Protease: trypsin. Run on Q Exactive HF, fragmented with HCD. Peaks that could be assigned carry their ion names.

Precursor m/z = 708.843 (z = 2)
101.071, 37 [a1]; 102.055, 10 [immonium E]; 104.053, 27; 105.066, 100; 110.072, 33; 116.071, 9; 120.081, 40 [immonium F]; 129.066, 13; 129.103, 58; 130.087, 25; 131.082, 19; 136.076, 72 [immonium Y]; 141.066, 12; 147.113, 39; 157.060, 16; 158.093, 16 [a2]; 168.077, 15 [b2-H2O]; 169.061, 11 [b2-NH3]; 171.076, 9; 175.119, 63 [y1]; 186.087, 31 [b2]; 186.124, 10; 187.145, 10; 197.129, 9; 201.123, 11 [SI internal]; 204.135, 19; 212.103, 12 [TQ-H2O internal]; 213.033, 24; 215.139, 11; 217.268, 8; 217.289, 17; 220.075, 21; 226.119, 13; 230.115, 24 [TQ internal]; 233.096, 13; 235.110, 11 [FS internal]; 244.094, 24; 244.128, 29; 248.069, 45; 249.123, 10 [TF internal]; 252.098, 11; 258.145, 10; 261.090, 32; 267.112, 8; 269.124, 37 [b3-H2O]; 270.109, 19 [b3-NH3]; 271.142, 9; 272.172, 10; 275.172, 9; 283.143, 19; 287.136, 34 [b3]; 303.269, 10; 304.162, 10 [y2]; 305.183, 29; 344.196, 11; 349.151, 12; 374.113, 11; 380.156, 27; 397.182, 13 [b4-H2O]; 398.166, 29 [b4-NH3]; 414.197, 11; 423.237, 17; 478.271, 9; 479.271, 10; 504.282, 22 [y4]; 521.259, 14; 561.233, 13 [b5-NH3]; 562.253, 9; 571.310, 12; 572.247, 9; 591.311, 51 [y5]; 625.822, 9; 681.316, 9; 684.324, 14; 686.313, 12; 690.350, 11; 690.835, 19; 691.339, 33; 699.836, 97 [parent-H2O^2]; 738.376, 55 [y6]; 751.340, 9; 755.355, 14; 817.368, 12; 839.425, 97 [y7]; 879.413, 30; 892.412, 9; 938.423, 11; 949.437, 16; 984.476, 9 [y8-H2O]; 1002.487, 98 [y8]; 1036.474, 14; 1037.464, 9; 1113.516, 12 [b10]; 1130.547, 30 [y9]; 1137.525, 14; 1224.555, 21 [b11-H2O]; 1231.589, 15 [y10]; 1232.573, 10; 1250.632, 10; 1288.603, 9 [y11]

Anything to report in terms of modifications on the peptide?
None to report.

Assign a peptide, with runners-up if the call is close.
QGTQYTFSSIER (confident)
Another precursor seems to contribute: SC[Carbamidomethyl]SGVMEFSTSGHAYTDTGK, charge 3, m/z 707.97; its peaks: y1 147.113, y2 204.135, b2 248.069, y3 305.183, y5 521.259, y6 684.324, y7 755.355, y8 892.412, y9 949.437, y10 1036.474